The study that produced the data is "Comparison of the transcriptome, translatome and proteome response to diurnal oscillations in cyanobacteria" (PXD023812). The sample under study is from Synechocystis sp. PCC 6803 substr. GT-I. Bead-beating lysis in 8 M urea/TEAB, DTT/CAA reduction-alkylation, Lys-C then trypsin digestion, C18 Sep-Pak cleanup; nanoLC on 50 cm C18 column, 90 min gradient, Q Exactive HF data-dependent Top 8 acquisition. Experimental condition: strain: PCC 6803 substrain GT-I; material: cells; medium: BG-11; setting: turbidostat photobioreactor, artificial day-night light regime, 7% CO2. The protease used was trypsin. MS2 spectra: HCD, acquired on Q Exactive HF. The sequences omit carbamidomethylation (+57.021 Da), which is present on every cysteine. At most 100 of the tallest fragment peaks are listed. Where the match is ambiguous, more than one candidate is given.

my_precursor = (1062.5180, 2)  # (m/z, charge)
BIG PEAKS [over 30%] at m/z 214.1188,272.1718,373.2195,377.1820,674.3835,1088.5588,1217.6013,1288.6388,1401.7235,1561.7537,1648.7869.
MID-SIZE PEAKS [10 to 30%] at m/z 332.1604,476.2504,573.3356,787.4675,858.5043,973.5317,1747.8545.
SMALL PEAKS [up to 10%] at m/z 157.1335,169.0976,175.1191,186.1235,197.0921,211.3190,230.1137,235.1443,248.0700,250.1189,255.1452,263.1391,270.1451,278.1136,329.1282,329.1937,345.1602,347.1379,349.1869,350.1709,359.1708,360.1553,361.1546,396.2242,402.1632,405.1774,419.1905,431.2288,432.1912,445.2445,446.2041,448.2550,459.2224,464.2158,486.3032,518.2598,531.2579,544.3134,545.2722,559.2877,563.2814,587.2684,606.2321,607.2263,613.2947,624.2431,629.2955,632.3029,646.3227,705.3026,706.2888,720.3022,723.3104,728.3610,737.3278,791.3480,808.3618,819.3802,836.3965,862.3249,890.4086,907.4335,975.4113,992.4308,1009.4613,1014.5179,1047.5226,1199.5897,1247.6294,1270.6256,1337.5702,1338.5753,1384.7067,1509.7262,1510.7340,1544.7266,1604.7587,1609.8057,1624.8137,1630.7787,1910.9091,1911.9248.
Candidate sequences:
1. VNYVSCLAEDDAITSLTPR (secure)
Mods: only the fixed ones
Molecular formula: C90H146N24O33S
Intensity explained: 88%
Backbone bonds with an ion: 17 of 18
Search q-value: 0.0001
Taxon: Synechocystis sp.
Measured neutral mass: 2123.021 Da
Peak annotations:
ion	m/z
y1	175.1191
a2	186.1235
b2-NH3	197.0921
b2	214.1188
YV-CO internal	235.1443
SC internal	248.0700
NY-CO internal	250.1189
y2-NH3	255.1452
YV internal	263.1391
y2	272.1718
NY internal	278.1136
VSC-H2O internal	329.1282
YVS-H2O internal	332.1604
CLA internal	345.1602
VSC internal	347.1379
a3	349.1869
YVS internal	350.1709
b3-H2O	359.1708
b3-NH3	360.1553
SCL internal	361.1546
y3	373.2195
b3	377.1820
SCLA internal	432.1912
a4	448.2550
b4-NH3	459.2224
NYVS internal	464.2158
b4	476.2504
y4	486.3032
b5-H2O	545.2722
b5	563.2814
y5	573.3356
y6	674.3835
b6-H2O	705.3026
b6-NH3	706.2888
b6	723.3104
y7	787.4675
b7	836.3965
y8	858.5043
b8-NH3	890.4086
b8	907.4335
y9	973.5317
y10	1088.5588
y11-H2O	1199.5897
y11	1217.6013
y12-H2O	1270.6256
y12	1288.6388
b12	1337.5702
b12 13C	1338.5753
y13-NH3	1384.7067
y13	1401.7235
y14-NH3	1544.7266
y14	1561.7537
y15-H2O	1630.7787
y15	1648.7869
y16	1747.8545
y17	1910.9091
y17 13C	1911.9248